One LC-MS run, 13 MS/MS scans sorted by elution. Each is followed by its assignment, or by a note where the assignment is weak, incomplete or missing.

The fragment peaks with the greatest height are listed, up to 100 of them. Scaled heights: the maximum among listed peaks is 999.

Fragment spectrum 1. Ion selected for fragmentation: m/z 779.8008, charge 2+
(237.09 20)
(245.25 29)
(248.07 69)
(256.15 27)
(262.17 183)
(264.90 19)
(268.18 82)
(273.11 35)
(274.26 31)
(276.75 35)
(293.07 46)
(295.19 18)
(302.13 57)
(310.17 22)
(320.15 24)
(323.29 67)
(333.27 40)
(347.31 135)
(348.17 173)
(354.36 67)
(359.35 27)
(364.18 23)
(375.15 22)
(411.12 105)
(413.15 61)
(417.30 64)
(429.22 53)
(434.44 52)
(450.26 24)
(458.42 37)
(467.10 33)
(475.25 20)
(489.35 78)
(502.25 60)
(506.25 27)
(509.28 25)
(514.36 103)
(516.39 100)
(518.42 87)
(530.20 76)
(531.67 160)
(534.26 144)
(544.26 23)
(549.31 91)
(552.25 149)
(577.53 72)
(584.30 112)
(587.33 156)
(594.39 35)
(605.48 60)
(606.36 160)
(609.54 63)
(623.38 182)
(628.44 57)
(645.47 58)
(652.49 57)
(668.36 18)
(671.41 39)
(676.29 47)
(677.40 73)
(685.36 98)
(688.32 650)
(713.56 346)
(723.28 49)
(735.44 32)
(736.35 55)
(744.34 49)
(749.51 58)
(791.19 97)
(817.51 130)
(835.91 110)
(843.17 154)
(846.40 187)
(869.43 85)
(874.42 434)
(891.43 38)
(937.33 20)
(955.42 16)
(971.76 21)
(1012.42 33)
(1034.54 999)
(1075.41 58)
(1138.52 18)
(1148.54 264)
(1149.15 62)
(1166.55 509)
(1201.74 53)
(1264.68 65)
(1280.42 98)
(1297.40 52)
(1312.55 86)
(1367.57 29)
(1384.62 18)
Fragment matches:
| m/z | ion |
|---|---|
| 262.17 | y2 |
| 530.20 | y4 |
| 587.33 | y5 |
| 688.32 | y6 |
| 817.51 | y7 |
| 874.42 | y8 |
| 1034.54 | y9 |
| 1148.54 | y10 |
| 736.35 | y12(2+) |
| 248.07 | b2 |
| 411.12 | b3 |
| 685.36 | b5 |
| 1166.55 | b10 |
| 1297.40 | b11 |
| 1384.62 | b12 |
| 245.25 | y2-NH3 |
| 375.15 | y3-H2O |
| 671.41 | y6-NH3 |
| 668.36 | b5-NH3 |
| 955.42 | b8-NH3 |
| 1012.42 | b9-NH3 |
| 1280.42 | b11-NH3 |
| 1367.57 | b12-NH3 |
Best candidate: SC(+57.02)YNC(+57.02)GETGHMSR
Certainty: 99%
Calculated mass: 1557.5759 Da | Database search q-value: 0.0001 | Measured neutral mass: 1557.587 Da

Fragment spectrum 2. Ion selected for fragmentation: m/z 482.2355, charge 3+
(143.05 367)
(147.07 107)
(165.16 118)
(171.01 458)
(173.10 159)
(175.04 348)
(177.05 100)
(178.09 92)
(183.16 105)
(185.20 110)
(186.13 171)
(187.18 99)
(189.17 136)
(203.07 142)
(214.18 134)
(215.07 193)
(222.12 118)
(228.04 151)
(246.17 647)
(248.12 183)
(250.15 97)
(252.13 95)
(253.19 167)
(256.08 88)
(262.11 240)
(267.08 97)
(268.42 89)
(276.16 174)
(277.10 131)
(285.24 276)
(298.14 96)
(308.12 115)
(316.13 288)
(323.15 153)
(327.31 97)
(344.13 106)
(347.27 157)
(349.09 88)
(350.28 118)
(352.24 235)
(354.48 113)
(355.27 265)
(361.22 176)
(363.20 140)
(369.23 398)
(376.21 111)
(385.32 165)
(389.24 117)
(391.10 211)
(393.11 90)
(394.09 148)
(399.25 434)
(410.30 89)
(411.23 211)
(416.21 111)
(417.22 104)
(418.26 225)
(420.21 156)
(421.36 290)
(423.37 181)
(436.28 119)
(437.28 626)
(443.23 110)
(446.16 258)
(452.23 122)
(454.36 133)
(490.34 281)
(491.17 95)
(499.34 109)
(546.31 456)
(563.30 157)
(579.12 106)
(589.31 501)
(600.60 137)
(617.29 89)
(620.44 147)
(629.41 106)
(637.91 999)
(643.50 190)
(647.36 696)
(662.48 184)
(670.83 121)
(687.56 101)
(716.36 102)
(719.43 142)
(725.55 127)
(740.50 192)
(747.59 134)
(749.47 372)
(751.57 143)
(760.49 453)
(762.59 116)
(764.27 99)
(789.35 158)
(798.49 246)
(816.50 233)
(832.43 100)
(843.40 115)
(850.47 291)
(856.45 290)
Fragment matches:
| m/z | ion |
|---|---|
| 175.04 | y1 |
| 246.17 | y2 |
| 361.22 | y3 |
| 490.34 | y4 |
| 589.31 | y5 |
| 637.91 | y11(2+) |
| 687.56 | y12(2+) |
| 171.01 | b2 |
| 285.24 | b3 |
| 347.27 | b7(2+) |
| 856.45 | b8 |
| 143.05 | a2 |
| 491.17 | y4+i |
Best candidate: AVNAAHEYVEDAR
Certainty: 99%
Calculated mass: 1443.6743 Da | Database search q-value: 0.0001 | Measured neutral mass: 1443.685 Da

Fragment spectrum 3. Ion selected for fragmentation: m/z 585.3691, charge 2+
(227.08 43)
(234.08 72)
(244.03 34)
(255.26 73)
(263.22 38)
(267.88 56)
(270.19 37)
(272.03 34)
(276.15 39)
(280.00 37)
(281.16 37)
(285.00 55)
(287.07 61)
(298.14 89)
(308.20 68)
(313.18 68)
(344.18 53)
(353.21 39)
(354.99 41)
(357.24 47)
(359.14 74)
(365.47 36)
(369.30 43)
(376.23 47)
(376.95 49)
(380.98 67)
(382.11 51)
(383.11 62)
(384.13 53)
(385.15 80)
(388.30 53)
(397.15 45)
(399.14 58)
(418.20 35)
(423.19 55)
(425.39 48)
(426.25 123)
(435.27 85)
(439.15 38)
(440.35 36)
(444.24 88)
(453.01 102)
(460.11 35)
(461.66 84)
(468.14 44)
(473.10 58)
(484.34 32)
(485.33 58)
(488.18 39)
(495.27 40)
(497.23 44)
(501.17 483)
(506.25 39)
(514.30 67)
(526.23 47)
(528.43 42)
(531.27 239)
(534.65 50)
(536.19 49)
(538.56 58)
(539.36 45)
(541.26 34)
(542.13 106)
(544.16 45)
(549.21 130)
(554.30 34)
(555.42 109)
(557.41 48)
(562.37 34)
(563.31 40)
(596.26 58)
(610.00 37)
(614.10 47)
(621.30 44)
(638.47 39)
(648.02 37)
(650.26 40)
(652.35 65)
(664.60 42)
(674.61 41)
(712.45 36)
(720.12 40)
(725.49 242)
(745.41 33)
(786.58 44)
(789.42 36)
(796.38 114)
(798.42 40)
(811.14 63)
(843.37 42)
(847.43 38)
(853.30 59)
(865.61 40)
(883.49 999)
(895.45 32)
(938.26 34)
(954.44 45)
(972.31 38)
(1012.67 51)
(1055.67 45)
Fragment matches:
| m/z | ion |
|---|---|
| 786.58 | y7 |
| 883.49 | y8 |
| 287.07 | b3 |
| 497.23 | b5 |
| 270.19 | b3-NH3 |
Best candidate: TGKPLVQVTVK
Certainty: 50%
Measured neutral mass: 1168.724 Da

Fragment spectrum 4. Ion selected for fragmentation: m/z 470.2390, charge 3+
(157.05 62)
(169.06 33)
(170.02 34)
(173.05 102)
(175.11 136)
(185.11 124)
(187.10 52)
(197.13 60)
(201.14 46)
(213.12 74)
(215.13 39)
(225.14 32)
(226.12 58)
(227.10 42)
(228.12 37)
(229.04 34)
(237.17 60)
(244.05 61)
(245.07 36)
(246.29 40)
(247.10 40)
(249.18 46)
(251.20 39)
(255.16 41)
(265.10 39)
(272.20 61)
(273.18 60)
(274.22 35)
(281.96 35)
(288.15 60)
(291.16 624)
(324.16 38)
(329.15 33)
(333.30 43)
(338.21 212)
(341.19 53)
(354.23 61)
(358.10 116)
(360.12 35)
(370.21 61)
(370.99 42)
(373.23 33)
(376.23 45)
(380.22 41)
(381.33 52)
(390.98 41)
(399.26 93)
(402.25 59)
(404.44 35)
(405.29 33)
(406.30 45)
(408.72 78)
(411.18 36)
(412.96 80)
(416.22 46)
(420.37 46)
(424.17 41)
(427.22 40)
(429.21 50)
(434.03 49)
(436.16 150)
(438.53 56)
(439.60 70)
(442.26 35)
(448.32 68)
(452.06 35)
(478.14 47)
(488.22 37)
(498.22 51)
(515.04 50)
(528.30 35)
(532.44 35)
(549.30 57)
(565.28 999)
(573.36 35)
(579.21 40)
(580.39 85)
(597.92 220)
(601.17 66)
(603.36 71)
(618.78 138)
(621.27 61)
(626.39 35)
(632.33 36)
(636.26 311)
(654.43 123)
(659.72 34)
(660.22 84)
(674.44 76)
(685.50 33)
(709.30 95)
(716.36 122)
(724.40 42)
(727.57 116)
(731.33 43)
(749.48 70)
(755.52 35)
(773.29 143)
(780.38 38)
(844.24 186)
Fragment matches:
| m/z | ion |
|---|---|
| 175.11 | y1 |
| 338.21 | y2 |
| 565.28 | y4 |
| 636.26 | y5 |
| 749.48 | y6 |
| 618.78 | y10(2+) |
| 173.05 | b2 |
| 288.15 | b3 |
| 416.22 | b4 |
| 660.22 | b6 |
| 773.29 | b7 |
| 844.24 | b8 |
Best candidate: GDDKPM(+15.99)IAVQYR
Certainty: 95%
Calculated mass: 1407.6816 Da | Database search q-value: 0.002 | Measured neutral mass: 1407.695 Da

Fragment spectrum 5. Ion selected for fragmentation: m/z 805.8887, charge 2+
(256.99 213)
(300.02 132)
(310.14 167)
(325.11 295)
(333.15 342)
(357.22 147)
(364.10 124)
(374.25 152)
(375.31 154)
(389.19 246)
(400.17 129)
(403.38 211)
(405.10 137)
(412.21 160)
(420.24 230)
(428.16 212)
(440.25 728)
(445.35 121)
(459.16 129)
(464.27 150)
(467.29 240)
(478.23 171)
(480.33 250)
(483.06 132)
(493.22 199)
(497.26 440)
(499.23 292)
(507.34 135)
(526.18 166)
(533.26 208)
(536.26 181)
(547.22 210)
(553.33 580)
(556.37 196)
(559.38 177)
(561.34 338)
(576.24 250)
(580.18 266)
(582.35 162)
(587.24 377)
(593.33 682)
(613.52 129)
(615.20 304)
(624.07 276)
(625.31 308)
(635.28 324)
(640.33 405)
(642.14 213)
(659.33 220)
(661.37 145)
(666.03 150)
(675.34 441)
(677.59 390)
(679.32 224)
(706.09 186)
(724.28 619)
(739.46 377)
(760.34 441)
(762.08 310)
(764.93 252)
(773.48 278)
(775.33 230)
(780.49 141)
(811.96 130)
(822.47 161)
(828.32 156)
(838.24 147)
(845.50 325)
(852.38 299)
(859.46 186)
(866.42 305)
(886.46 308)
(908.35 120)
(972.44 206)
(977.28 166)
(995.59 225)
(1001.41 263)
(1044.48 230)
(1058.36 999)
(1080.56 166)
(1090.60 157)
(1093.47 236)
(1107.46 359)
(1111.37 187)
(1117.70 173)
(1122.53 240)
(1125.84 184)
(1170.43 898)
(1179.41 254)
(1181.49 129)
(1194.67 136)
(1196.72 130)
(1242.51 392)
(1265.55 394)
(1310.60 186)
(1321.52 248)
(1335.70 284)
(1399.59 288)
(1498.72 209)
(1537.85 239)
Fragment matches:
| m/z | ion |
|---|---|
| 333.15 | y3 |
| 493.22 | y4 |
| 640.33 | y5 |
| 739.46 | y6 |
| 886.46 | y7 |
| 1001.41 | y8 |
| 1058.36 | y9 |
| 1242.51 | y11 |
| 440.25 | b5 |
| 553.33 | b6 |
| 412.21 | a5 |
Best candidate: LPSAALGDM(+15.99)VM(+15.99)C(+57.02)SVK
Certainty: 90%
Calculated mass: 1609.7514 Da | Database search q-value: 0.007 | Measured neutral mass: 1609.763 Da

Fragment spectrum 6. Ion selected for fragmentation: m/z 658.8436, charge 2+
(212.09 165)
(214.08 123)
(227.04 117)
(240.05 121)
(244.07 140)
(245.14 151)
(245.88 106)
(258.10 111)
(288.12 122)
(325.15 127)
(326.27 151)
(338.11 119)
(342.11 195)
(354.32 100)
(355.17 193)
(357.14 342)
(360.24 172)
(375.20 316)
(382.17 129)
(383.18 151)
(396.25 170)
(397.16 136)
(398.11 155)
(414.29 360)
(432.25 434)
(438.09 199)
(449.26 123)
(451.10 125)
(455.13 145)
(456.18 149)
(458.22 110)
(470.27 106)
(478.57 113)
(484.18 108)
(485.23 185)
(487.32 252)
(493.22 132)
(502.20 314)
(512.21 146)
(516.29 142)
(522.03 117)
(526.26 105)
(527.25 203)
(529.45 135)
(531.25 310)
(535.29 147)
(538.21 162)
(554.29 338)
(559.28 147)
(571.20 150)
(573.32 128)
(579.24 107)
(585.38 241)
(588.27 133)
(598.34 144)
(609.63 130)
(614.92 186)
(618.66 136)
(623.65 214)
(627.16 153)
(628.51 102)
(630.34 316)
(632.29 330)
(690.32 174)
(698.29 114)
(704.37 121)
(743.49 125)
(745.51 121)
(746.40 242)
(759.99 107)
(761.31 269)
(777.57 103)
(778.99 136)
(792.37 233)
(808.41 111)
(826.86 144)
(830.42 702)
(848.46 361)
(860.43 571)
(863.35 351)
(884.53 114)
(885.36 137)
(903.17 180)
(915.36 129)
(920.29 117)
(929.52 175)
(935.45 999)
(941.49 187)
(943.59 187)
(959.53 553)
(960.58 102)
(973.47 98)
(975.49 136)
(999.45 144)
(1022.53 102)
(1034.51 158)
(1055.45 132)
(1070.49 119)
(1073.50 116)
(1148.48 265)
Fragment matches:
| m/z | ion |
|---|---|
| 375.20 | y3 |
| 690.32 | y6 |
| 761.31 | y7 |
| 848.46 | y8 |
| 935.45 | y9 |
| 1034.51 | y10 |
| 1148.48 | y11 |
| 382.17 | b4 |
| 1055.45 | b11 |
| 244.07 | y2-H2O |
| 245.14 | y2-NH3 |
| 470.27 | y4-H2O |
| 538.21 | b6-H2O |
Best candidate: APNVSSASDLLDK
Certainty: 98%
Calculated mass: 1315.6620 Da | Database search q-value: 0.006 | Measured neutral mass: 1315.673 Da

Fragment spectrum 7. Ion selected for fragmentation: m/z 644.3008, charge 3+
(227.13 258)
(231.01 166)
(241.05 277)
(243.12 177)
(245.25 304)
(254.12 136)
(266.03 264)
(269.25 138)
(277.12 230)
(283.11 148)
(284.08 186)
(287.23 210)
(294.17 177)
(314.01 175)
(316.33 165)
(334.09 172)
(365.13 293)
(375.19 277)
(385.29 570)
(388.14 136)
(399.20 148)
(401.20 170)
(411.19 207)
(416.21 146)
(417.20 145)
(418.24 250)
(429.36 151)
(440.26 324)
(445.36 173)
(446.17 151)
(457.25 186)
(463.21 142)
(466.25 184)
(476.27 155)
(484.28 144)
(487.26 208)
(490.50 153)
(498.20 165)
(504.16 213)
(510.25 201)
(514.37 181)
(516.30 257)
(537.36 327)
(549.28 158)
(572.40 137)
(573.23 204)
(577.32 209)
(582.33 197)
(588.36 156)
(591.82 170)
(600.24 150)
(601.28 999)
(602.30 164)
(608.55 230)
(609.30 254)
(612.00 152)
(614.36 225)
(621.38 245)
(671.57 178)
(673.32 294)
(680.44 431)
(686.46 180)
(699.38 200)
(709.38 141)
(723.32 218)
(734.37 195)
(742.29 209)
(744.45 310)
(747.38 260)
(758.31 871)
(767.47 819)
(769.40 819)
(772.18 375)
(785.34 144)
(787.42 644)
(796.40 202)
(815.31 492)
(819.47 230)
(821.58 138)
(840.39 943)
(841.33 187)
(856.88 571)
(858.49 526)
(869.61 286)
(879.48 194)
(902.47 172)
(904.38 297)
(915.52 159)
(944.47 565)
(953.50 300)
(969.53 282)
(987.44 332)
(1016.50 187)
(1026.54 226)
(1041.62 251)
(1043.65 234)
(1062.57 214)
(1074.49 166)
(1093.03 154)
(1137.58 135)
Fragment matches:
| m/z | ion |
|---|---|
| 294.17 | y2 |
| 457.25 | y3 |
| 572.40 | y4 |
| 673.32 | y5 |
| 787.42 | y6 |
| 858.49 | y7 |
| 987.44 | y8 |
| 516.30 | b4 |
| 758.31 | b6 |
| 815.31 | b7 |
| 944.47 | b8 |
| 537.36 | b9(2+) |
| 680.44 | b12(2+) |
| 819.47 | b14(2+) |
| 401.20 | b3-H2O |
Best candidate: FRDPIEGEEANTDYFK
Certainty: 99%
Calculated mass: 1929.8745 Da | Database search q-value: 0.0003 | Measured neutral mass: 1929.881 Da

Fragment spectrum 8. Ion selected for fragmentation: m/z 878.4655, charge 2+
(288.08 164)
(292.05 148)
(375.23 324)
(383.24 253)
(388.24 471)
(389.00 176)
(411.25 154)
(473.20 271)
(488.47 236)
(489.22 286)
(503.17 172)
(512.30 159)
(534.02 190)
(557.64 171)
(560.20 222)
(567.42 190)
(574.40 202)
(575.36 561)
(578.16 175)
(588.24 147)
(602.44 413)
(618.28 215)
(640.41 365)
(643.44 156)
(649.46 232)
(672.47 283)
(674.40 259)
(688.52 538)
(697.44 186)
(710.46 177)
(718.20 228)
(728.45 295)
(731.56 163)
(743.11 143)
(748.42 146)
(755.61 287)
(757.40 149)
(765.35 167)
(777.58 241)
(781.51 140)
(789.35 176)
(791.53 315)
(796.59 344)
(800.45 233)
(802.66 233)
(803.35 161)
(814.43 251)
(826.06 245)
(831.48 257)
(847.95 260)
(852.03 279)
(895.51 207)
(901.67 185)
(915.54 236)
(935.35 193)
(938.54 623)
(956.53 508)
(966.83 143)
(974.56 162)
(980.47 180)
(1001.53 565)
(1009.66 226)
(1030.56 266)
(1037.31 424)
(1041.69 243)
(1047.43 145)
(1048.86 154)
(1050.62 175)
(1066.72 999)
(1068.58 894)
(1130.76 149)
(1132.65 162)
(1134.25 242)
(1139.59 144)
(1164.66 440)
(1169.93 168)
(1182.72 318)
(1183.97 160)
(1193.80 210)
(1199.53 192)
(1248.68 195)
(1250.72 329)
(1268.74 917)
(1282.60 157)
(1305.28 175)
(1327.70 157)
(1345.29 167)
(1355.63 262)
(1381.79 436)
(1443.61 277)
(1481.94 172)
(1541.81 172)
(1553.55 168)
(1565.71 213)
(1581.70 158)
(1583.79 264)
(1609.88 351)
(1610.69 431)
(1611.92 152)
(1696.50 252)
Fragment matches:
| m/z | ion |
|---|---|
| 375.23 | y3 |
| 488.47 | y4 |
| 688.52 | y6 |
| 938.54 | y8 |
| 1066.72 | y9 |
| 534.02 | y9(2+) |
| 1268.74 | y11 |
| 743.11 | y13(2+) |
| 1068.58 | b10 |
| 1381.79 | b13 |
| 1609.88 | b15 |
| 383.24 | b4-H2O |
| 800.45 | b8-H2O |
| 1050.62 | b10-H2O |
| 1250.72 | b12-H2O |
| 575.36 | b6 or y5 |
| 1164.66 | b11-NH3 or y10-NH3 |
| 1610.69 | b15+i |
Best candidate: LSAESSDQHLLSLVEK
Certainty: 99%
Calculated mass: 1754.9050 Da | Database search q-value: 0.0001 | Measured neutral mass: 1754.916 Da

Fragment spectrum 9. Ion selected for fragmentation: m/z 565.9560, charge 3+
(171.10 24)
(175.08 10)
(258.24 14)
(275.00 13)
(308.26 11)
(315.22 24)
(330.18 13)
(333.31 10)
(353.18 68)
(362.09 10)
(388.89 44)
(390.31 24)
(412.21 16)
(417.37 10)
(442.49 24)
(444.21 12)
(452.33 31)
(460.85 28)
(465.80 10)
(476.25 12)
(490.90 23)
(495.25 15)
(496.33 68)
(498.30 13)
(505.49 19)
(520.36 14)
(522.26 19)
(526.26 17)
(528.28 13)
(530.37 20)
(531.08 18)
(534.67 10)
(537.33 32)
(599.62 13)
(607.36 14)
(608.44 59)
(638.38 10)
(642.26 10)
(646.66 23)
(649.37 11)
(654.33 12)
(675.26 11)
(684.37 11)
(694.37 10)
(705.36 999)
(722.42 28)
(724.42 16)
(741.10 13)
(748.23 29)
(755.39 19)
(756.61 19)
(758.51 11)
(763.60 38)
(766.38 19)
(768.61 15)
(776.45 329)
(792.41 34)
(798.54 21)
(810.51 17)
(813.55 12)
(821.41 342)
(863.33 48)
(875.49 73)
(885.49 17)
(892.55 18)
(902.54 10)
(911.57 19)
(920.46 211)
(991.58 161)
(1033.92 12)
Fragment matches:
| m/z | ion |
|---|---|
| 537.33 | y4 |
| 608.44 | y5 |
| 705.36 | y6 |
| 353.18 | y6(2+) |
| 776.45 | y7 |
| 388.89 | y7(2+) |
| 875.49 | y8 |
| 722.42 | b5 |
| 821.41 | b6 |
| 920.46 | b7 |
| 460.85 | b7(2+) |
| 991.58 | b8 |
| 496.33 | b8(2+) |
Best candidate: KEWYDVVAPANFEK
Certainty: 99%
Calculated mass: 1694.8304 Da | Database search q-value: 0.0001 | Measured neutral mass: 1694.846 Da

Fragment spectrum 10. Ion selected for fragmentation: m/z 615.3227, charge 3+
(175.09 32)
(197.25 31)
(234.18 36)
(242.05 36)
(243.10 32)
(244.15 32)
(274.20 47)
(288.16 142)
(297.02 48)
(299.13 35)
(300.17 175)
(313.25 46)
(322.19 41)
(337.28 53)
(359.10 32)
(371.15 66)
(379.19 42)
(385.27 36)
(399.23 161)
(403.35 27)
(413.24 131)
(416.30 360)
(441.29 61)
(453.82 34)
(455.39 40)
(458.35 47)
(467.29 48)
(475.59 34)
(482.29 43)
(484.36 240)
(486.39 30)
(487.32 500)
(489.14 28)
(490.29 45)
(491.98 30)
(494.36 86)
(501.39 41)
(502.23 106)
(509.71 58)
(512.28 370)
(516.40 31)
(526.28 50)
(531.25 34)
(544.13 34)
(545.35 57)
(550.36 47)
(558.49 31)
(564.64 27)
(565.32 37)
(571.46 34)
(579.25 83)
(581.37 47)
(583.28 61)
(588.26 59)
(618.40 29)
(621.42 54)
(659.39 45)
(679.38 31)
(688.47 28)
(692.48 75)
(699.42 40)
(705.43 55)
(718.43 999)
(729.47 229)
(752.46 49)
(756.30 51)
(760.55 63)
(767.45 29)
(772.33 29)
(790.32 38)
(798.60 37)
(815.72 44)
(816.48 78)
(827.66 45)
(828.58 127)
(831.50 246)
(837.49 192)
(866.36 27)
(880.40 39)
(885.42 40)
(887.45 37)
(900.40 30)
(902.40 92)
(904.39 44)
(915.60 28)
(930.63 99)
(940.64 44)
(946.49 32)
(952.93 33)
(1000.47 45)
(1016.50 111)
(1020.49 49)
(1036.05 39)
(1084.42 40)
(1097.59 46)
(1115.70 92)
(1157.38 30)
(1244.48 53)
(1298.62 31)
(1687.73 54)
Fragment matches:
| m/z | ion |
|---|---|
| 175.09 | y1 |
| 288.16 | y2 |
| 416.30 | y3 |
| 487.32 | y4 |
| 729.47 | y6 |
| 828.58 | y7 |
| 531.25 | b5 |
| 790.32 | b8 |
| 1016.50 | b10 |
| 1115.70 | b11 |
| 679.38 | b13(2+) |
| 1097.59 | b11-H2O |
| 274.20 | a3 |
| 399.23 | y3-NH3 or b4-NH3 |
Best candidate: GDENDTSAIIVEIAQLR
Certainty: 99%
Calculated mass: 1842.9323 Da | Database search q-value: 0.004 | Measured neutral mass: 1842.946 Da

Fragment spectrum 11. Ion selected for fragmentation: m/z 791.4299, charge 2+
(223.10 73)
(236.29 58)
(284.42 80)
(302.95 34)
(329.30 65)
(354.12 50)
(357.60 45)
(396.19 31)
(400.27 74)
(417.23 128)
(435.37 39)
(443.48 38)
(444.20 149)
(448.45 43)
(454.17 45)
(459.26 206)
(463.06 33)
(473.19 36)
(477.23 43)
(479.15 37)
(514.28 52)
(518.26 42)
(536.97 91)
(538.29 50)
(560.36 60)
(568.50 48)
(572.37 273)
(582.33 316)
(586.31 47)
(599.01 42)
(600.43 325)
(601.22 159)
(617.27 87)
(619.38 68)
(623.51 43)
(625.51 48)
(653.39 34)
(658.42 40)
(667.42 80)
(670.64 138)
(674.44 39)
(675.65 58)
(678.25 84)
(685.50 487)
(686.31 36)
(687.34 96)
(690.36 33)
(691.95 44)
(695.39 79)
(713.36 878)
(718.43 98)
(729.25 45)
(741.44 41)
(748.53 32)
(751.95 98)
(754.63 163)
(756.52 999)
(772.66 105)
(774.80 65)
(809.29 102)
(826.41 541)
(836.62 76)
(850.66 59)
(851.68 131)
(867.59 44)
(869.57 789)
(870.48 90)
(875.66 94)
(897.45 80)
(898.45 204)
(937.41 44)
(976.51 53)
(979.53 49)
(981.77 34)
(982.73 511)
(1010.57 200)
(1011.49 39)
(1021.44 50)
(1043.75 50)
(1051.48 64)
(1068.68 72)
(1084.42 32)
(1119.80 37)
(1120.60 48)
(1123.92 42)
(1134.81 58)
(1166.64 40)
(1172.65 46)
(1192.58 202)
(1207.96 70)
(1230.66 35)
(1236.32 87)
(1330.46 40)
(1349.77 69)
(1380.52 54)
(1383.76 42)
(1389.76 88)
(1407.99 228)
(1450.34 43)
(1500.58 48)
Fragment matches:
| m/z | ion |
|---|---|
| 459.26 | y4 |
| 572.37 | y5 |
| 685.50 | y6 |
| 756.52 | y7 |
| 869.57 | y8 |
| 982.73 | y9 |
| 1119.80 | y10 |
| 600.43 | b5 |
| 713.36 | b6 |
| 826.41 | b7 |
| 897.45 | b8 |
| 1010.57 | b9 |
| 1407.99 | b13 |
| 667.42 | y6-H2O |
| 582.33 | b5-H2O |
| 695.39 | b6-H2O |
| 1389.76 | b13-H2O |
| 686.31 | y6+i |
| 870.48 | y8+i |
| 1011.49 | b9+i |
Best candidate: (+42.01)-MDSSHLIALLNGLR
Certainty: 99%
Calculated mass: 1580.8345 Da | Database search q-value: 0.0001 | Measured neutral mass: 1580.845 Da

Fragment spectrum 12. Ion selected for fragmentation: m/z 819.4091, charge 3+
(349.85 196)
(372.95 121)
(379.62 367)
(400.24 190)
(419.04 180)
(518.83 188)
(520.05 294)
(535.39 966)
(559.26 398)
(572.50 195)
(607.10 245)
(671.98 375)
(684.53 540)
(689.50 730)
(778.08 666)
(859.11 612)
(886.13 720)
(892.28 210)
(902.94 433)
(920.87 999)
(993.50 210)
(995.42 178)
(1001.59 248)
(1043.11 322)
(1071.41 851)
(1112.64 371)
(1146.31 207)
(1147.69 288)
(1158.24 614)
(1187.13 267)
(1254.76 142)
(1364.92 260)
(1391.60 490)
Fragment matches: none
Best candidate: none found
Measured neutral mass: 2455.205 Da

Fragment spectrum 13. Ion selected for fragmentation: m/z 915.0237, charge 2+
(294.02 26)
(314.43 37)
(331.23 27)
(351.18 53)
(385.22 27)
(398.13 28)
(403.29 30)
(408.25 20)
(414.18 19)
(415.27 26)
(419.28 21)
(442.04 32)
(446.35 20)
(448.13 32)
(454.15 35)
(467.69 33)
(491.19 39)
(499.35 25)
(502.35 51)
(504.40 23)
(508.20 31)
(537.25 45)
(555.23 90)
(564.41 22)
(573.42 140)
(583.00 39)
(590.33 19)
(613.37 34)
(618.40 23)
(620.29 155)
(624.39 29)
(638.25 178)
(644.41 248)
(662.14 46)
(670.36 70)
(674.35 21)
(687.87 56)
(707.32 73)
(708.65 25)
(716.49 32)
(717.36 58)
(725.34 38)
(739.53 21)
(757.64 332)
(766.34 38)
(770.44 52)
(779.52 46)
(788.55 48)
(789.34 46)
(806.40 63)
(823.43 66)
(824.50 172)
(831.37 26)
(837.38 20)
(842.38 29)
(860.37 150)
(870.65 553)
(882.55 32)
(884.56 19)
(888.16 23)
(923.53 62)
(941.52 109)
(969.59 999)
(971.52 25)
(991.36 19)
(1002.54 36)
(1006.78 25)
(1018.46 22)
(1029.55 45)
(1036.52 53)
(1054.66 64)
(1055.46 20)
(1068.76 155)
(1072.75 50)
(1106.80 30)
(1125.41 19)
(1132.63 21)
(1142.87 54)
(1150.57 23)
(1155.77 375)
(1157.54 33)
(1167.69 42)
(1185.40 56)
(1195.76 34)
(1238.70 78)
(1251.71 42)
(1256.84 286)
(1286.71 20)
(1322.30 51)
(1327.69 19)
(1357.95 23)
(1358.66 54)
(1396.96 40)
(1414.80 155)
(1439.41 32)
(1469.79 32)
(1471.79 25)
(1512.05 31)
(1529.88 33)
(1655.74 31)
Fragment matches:
| m/z | ion |
|---|---|
| 502.35 | y4 |
| 644.41 | y6 |
| 757.64 | y7 |
| 870.65 | y8 |
| 969.59 | y9 |
| 1068.76 | y10 |
| 1155.77 | y11 |
| 1256.84 | y12 |
| 1357.95 | y13 |
| 1414.80 | y14 |
| 1529.88 | y15 |
| 415.27 | b4 |
| 674.35 | b7 |
| 860.37 | b9 |
| 1072.75 | b11 |
| 1327.69 | b14 |
| 739.53 | y7-H2O |
| 1396.96 | y14-H2O |
| 1512.05 | y15-H2O |
| 454.15 | b5-H2O |
| 555.23 | b6-H2O |
| 842.38 | b9-H2O |
| 941.52 | b10-H2O |
| 1054.66 | b11-H2O |
| 1167.69 | b12-H2O |
| 573.42 | y5 or b6 |
| 1055.46 | b11-H2O+i |
Best candidate: EIGDGTTSVVILAAELLK
Certainty: 99%
Calculated mass: 1828.0193 Da | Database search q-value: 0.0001 | Measured neutral mass: 1828.033 Da

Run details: Taxonomy: Leishmania donovani. Deep proteome profiling of Leishmania donovani HU3 promastigotes used for proteogenomic re-annotation of the genome, including new protein-coding genes, N-terminal extensions and post-translational modifications. A single cultured sample was digested by different procedures (S-Trap or in-gel, trypsin or chymotrypsin) and analysed by LC-MS/MS; there are no experimental groups. Experimental condition: strain: HU3; material: promastigote cells; time: mid-logarithmic growth phase; medium: RPMI with 10% fetal bovine serum and hemin. The digestion used trypsin. For these measurements the instrument was LTQ Orbitrap Velos. MS2 resolution: low (0.5 m/z tolerance).